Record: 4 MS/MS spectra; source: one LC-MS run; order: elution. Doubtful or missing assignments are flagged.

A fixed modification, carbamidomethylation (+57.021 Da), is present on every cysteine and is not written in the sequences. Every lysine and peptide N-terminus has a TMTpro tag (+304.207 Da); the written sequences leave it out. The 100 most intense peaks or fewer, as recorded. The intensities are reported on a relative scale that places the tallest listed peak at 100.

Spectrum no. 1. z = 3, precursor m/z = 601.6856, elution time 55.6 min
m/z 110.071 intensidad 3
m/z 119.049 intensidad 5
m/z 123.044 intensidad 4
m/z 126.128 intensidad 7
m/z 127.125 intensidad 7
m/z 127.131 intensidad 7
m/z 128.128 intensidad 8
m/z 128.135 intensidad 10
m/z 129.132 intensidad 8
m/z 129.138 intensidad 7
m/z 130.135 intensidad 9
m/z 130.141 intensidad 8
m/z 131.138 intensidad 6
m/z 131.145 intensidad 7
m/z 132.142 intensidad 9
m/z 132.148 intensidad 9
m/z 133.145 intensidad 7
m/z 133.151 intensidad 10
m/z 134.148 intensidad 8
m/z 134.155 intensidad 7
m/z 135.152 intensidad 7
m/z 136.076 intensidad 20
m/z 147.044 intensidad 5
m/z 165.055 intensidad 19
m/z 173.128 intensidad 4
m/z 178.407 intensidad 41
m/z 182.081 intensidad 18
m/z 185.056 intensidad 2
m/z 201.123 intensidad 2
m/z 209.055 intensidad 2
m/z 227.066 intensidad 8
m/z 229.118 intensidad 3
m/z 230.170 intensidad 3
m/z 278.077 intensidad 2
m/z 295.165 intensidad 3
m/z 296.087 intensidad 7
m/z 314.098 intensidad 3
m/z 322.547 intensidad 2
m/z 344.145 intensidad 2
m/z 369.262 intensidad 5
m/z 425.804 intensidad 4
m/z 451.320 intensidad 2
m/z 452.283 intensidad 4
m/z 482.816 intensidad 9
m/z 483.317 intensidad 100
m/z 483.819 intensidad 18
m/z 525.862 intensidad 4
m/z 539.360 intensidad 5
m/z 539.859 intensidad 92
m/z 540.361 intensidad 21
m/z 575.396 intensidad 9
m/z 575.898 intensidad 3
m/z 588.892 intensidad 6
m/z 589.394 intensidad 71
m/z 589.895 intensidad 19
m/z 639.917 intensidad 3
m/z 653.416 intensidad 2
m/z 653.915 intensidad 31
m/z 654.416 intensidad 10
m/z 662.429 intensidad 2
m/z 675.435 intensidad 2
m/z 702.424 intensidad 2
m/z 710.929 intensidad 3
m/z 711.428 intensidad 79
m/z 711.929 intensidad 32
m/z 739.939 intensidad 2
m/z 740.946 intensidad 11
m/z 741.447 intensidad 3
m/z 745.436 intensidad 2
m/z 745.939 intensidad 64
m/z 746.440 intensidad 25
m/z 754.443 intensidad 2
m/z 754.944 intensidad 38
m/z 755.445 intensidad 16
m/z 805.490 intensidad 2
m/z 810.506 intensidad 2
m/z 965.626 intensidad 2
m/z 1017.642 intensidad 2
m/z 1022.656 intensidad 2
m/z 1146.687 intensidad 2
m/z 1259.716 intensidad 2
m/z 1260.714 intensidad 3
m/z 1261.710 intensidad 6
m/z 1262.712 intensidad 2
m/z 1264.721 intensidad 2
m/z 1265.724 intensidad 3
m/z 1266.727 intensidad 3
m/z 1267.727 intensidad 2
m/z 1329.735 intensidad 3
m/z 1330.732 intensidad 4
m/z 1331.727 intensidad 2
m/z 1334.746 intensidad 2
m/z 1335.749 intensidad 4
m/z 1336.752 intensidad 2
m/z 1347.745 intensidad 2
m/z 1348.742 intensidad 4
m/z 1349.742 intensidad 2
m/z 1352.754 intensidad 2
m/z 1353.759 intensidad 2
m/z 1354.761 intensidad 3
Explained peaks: 182.081 = y1+, 295.165 = y2+, 369.262 = b1++, 425.804 = b2++, 965.626 = b3+, 483.317 = b3++, 539.859 = b4++, 589.394 = b5++, 653.915 = b6++, 711.428 = b7++, 754.944 = b8++, 702.424 = b7-H2O++, 745.939 = b8-H2O++, 173.128 = int. SI-CO, 201.123 = int. SI, 229.118 = int. LD, 344.145 = int. VED, 136.076 = immonium Y, 126.128 = tag reporter, 127.125 = tag reporter, 127.131 = tag reporter, 128.128 = tag reporter, 128.135 = tag reporter, 129.132 = tag reporter, 129.138 = tag reporter, 130.135 = tag reporter, 130.141 = tag reporter, 131.138 = tag reporter, 131.145 = tag reporter, 132.142 = tag reporter, 132.148 = tag reporter, 133.145 = tag reporter, 133.151 = tag reporter, 134.148 = tag reporter, 134.155 = tag reporter, 135.152 = tag reporter, 483.819 = b3++ isotope, 540.361 = b4++ isotope, 589.895 = b5++ isotope, 654.416 = b6++ isotope, 711.929 = b7++ isotope, 746.440 = b8-H2O++ isotope, 755.445 = b8++ isotope
Match: KLDIVEDSIY
Assignment confidence: 0.99
Close rivals: none close
Chemical formula: C70[13C]14H137N13[15N]4O25 | Error: +1.5 ppm

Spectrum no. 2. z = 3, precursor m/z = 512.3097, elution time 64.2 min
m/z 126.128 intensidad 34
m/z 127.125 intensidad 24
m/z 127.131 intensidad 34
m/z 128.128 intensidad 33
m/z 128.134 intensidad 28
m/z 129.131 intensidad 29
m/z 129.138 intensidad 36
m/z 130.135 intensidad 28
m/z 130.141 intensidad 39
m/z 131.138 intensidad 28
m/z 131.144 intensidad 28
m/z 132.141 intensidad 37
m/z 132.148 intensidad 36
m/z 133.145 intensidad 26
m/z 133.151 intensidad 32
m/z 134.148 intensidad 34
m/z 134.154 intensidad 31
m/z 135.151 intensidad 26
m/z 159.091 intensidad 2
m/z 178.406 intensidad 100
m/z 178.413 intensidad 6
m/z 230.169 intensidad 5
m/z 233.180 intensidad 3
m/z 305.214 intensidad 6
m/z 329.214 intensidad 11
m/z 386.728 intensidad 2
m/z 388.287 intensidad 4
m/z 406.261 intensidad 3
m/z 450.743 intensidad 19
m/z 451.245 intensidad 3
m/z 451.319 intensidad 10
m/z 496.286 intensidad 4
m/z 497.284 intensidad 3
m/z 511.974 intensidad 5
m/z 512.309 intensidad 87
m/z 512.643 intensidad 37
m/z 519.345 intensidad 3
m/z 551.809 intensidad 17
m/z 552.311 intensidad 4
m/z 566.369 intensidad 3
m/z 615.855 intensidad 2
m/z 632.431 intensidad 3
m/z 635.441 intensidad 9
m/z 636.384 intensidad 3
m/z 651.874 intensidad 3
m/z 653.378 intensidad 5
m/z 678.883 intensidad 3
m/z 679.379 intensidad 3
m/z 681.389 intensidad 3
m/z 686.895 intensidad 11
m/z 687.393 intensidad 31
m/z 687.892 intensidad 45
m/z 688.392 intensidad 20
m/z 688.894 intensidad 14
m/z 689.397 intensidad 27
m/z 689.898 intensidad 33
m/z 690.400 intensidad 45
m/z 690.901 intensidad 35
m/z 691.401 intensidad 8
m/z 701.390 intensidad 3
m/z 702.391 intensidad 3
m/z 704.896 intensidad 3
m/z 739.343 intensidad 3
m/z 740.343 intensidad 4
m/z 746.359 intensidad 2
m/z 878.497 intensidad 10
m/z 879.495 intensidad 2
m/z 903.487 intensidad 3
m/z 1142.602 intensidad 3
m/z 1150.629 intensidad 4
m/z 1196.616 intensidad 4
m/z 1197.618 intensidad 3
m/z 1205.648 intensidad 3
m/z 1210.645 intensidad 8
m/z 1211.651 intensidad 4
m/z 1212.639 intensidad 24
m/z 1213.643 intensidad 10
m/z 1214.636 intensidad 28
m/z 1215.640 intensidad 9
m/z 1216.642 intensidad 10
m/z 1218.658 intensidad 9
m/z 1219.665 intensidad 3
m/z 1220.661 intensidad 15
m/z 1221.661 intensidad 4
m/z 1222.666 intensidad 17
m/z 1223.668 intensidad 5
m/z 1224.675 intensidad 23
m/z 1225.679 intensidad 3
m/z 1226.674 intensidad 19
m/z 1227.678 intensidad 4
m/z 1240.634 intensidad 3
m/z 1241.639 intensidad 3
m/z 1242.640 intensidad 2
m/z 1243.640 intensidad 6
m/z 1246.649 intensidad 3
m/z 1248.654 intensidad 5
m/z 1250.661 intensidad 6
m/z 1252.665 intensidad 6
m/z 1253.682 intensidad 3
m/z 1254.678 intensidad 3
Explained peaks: 451.319 = y1+, 635.441 = y3+, 386.728 = y4++, 903.487 = y5+, 406.261 = b1+, 519.345 = b2+, 632.431 = b3+, 512.309 = parent+++, 305.214 = whole tag, 126.128 = tag reporter, 127.125 = tag reporter, 127.131 = tag reporter, 128.128 = tag reporter, 128.134 = tag reporter, 129.131 = tag reporter, 129.138 = tag reporter, 130.135 = tag reporter, 130.141 = tag reporter, 131.138 = tag reporter, 131.144 = tag reporter, 132.141 = tag reporter, 132.148 = tag reporter, 133.145 = tag reporter, 133.151 = tag reporter, 134.148 = tag reporter, 134.154 = tag reporter, 135.151 = tag reporter, 512.643 = parent+++ isotope
Match: TLLMDALK with a sodium ion in place of a proton (+21.982 Da) (unlocalised)
Assignment confidence: 0.40
Close rivals: none close

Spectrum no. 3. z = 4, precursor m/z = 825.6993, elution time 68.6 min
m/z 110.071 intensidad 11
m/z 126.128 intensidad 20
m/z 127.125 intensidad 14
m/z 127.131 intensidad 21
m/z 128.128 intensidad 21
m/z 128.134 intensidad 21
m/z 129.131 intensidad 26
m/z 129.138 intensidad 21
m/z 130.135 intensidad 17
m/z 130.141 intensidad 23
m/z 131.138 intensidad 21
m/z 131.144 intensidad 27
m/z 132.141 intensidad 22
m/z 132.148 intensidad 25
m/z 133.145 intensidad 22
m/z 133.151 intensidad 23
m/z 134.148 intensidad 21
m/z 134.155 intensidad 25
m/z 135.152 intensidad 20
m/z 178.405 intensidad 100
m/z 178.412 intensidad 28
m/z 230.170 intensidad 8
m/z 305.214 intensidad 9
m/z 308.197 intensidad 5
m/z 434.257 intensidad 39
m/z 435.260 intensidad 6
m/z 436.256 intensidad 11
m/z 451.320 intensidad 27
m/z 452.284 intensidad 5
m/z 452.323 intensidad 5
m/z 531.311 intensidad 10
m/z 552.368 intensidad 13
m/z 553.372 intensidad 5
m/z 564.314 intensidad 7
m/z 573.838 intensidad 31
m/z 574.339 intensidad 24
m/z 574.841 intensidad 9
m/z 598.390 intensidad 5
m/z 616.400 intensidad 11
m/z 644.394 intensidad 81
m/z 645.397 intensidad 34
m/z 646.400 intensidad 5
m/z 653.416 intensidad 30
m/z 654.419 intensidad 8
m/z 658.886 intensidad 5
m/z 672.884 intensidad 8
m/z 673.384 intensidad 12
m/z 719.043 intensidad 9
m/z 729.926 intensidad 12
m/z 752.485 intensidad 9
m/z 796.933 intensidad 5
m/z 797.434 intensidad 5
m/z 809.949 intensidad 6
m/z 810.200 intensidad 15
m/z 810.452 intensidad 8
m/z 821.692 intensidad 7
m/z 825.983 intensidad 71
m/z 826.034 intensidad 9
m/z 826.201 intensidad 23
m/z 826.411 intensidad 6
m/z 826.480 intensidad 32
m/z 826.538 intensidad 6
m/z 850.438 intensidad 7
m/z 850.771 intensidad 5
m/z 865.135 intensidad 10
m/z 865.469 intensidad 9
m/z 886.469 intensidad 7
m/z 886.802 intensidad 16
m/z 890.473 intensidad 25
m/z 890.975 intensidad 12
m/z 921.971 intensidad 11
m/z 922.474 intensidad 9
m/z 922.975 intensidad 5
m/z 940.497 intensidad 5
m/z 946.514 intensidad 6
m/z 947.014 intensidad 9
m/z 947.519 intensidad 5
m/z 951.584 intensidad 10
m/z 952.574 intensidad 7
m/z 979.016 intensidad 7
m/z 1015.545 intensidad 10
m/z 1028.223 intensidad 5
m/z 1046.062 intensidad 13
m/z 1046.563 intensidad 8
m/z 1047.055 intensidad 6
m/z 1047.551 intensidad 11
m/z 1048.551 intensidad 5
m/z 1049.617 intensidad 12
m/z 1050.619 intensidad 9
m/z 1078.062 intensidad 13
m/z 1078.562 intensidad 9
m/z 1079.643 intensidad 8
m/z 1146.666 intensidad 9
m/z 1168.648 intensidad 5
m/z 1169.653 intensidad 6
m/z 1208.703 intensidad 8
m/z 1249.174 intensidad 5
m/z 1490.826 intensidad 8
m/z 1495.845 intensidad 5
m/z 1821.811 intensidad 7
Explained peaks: no ion series assigned
Match: not identified

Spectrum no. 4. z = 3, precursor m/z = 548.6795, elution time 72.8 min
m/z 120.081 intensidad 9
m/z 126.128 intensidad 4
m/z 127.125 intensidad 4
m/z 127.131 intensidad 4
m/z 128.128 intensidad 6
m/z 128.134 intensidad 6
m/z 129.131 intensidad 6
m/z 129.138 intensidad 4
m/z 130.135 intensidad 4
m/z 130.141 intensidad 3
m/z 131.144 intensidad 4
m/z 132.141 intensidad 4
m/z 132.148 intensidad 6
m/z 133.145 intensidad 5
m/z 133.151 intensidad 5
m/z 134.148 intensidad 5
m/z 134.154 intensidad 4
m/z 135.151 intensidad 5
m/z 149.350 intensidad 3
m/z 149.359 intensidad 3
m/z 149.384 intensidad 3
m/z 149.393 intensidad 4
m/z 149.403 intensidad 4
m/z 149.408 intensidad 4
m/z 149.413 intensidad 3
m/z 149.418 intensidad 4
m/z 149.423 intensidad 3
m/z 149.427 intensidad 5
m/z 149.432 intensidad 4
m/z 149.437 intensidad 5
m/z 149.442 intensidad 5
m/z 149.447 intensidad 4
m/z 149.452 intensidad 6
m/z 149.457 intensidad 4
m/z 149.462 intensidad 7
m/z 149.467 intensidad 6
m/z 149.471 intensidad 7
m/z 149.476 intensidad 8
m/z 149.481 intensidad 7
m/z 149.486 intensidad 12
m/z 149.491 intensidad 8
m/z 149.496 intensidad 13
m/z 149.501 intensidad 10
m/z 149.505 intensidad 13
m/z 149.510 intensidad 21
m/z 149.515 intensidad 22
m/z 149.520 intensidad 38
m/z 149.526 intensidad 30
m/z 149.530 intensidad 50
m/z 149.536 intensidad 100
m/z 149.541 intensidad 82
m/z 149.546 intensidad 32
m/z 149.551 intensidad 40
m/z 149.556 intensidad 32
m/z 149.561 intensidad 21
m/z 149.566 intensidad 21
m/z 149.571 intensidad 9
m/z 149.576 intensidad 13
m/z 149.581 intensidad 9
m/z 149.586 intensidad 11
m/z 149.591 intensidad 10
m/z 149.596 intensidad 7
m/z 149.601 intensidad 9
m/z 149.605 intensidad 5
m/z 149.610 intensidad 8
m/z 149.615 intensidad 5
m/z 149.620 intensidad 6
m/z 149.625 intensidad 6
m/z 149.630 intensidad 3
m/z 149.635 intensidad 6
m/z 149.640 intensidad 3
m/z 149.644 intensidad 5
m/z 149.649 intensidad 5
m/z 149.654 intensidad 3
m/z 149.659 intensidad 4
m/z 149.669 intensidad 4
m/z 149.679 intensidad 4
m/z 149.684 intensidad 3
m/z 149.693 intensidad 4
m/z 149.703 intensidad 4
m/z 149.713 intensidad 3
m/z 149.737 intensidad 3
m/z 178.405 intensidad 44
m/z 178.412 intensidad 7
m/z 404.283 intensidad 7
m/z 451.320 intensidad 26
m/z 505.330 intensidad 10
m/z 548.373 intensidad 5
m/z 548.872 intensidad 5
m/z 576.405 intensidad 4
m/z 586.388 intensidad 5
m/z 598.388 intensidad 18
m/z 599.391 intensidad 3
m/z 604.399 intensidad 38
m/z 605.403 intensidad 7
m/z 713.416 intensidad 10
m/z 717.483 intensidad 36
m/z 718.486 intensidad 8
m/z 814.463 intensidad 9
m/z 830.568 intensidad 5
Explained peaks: 451.320 = y1+, 598.388 = y2+, 713.416 = y3+, 814.463 = y4+, 404.283 = b1+, 505.330 = b2+, 604.399 = b3+, 717.483 = b4+, 830.568 = b5+, 586.388 = b3-H2O+, 576.405 = a3+, 120.081 = immonium F, 126.128 = tag reporter, 127.125 = tag reporter, 127.131 = tag reporter, 128.128 = tag reporter, 128.134 = tag reporter, 129.131 = tag reporter, 129.138 = tag reporter, 130.135 = tag reporter, 130.141 = tag reporter, 131.144 = tag reporter, 132.141 = tag reporter, 132.148 = tag reporter, 133.145 = tag reporter, 133.151 = tag reporter, 134.148 = tag reporter, 134.154 = tag reporter, 135.151 = tag reporter, 599.391 = y2+ isotope, 605.403 = b3+ isotope, 718.486 = b4+ isotope
Match: VTVIITDFK
Assignment confidence: 0.99
Close rivals: none close
Chemical formula: C65[13C]14H132N12[15N]4O20 | Error: +0.7 ppm

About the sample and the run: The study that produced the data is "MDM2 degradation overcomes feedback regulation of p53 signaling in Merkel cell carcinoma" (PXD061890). The sample derives from Homo sapiens. The protease here was trypsin. The instrument in this experiment was Orbitrap Fusion Lumos; ions were fragmented by HCD.